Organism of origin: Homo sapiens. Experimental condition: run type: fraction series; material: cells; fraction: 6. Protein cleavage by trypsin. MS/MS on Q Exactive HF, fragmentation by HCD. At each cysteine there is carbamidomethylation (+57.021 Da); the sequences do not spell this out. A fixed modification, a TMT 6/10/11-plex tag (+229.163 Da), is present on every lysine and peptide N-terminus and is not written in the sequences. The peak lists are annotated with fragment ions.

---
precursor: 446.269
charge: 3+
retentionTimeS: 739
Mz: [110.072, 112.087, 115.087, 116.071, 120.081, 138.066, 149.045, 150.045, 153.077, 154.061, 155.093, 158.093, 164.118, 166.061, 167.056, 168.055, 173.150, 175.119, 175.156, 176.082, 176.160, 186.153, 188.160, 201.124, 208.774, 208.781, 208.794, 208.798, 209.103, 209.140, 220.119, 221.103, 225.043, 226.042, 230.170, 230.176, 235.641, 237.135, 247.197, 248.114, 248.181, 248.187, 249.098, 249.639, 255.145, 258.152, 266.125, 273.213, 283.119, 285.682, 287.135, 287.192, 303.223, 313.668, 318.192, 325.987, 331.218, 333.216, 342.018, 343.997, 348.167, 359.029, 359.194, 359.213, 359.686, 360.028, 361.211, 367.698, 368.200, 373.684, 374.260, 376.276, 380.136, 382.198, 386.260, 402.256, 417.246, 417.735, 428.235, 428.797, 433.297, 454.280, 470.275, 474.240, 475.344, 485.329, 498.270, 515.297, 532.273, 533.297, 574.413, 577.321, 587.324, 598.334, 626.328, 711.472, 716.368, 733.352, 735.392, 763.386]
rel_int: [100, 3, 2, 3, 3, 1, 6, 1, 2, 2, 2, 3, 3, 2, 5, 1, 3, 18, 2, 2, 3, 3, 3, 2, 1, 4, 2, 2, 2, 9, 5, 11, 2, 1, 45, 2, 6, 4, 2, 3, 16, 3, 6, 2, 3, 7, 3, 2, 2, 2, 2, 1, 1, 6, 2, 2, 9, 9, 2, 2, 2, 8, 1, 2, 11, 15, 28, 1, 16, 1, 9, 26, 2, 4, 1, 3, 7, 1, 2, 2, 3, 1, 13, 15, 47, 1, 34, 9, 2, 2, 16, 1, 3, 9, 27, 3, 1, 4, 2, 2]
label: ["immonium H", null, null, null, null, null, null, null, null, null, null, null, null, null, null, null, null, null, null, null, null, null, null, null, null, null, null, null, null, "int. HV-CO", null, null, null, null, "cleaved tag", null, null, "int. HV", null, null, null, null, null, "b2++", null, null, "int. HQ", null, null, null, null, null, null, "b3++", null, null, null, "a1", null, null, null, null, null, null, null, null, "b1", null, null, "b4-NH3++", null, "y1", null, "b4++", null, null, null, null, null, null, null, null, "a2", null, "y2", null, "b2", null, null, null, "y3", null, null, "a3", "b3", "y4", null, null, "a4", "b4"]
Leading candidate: MHQHVVK 99%
Mods: only the fixed ones
Molecular formula: C54[13C]8H103N15[15N]2O13S
Theoretical neutral mass: 1335.7851 Da
Intensity explained: 57%
Bonds covered: 6 of 6
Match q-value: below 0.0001
Source protein: Type 1 phosphatidylinositol 4,5-bisphosphate 4-phosphatase (PIP4P1, Q86T03)
Protein's organism: Homo sapiens
Stretches of unproven order: none